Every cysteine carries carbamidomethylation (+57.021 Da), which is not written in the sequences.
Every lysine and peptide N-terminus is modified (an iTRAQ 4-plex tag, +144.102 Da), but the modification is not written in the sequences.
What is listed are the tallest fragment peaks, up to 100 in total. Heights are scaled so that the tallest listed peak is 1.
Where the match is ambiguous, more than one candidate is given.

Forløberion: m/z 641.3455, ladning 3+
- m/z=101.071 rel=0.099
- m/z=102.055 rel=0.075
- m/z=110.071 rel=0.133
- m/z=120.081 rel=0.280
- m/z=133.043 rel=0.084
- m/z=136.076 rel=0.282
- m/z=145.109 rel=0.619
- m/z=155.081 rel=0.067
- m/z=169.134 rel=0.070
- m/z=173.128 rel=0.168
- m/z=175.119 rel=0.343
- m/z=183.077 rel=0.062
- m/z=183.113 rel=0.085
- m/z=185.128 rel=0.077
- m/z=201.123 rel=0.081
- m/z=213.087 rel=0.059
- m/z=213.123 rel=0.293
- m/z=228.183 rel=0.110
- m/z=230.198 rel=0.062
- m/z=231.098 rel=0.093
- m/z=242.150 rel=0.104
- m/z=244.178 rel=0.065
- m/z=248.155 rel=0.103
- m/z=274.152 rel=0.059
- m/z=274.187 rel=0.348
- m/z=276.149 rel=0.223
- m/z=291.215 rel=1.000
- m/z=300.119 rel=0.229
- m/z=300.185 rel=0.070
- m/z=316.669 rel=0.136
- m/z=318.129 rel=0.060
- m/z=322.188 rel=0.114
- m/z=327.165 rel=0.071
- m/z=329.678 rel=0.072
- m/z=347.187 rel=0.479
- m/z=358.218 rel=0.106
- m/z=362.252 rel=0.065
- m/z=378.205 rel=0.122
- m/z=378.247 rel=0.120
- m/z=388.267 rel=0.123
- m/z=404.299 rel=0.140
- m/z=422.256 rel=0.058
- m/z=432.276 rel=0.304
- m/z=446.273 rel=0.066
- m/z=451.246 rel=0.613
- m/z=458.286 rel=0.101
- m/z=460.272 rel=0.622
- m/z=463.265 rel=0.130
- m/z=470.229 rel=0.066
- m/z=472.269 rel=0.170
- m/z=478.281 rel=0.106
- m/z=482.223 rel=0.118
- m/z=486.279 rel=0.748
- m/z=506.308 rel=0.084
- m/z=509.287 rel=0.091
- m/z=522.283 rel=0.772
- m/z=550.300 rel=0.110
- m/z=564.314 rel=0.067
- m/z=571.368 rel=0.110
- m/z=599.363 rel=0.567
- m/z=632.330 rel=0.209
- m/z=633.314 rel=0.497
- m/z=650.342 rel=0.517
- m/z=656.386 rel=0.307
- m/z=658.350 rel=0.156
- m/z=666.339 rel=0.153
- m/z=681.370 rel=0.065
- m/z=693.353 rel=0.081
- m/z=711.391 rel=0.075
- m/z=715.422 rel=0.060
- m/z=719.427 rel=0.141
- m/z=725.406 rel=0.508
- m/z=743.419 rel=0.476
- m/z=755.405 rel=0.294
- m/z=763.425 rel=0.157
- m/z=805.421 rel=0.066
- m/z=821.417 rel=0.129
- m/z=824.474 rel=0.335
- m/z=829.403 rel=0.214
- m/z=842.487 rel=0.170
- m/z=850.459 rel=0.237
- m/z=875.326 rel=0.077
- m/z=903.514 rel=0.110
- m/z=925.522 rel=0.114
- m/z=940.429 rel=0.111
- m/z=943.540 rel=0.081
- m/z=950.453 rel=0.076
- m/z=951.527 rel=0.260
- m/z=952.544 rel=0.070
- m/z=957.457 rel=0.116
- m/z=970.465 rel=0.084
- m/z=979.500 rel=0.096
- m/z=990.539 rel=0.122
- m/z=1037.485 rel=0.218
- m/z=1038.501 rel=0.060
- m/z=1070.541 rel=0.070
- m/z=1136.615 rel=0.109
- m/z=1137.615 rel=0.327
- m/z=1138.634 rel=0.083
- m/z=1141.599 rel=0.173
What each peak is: {"y1 +K": 291.215, "y2 +C": 451.246, "y3 +A": 522.283, "y4 +Q": 650.342, "y5 +L": 763.425, "y6 +S": 850.459, "y7 +E": 979.500, "b1 +V": 244.178, "b2 +N": 358.218, "b3 +Q": 486.279, "b4 +I": 599.363, "b5 +G": 656.386, "b6 +S": 743.419, "b7 +V": 842.487, "b8 +T": 943.540, "y1-NH3": 274.187, "y4-H2O": 632.330, "y4-NH3": 633.314, "b6-H2O": 725.406, "b7-H2O": 824.474, "b8-H2O": 925.522, "b10-H2O": 1141.599, "a3": 458.286, "a4": 571.368, "a6": 715.422, "int VT-CO": 173.128, "int VT-H2O": 183.113, "int VT": 201.123, "int TE-H2O": 213.087, "int TE": 231.098, "int QI": 242.150, "int TES-H2O": 300.119, "int TES": 318.129, "Q immonium": 101.071, "E immonium": 102.055, "C(cam) immonium": 133.043, "intact tag": 145.109}
Ranking:
  VNQIGSVTESLQACK (50%)
  VNQIGSVTESIQACK (50%)

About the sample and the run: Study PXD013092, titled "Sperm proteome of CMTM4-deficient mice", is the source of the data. The sample was sourced from Mus musculus. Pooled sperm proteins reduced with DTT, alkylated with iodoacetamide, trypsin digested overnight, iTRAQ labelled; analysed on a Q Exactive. Sample details: material: sperm; itraq mix: Cmtm4 knockout and wild type. The enzyme used for digestion was trypsin. Spectrometer: Q Exactive.